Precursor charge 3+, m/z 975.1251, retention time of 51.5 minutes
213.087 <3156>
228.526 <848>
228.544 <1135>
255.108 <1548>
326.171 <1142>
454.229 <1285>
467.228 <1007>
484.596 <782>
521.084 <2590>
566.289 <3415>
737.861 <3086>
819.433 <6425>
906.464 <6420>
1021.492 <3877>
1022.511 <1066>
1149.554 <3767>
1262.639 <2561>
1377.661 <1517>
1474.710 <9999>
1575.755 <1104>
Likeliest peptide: not identified
Precursor neutral mass: 2922.353 Da

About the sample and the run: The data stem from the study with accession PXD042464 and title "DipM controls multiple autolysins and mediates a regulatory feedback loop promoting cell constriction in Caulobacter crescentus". The material is from Caulobacter vibrioides. Sample details: strain: NA1000 derivative; material: cells; extract: anti-FLAG co-immunoprecipitation after formaldehyde crosslinking. The digestion used trypsin. Spectra were acquired by HCD fragmentation; the instrument was Q Exactive Plus.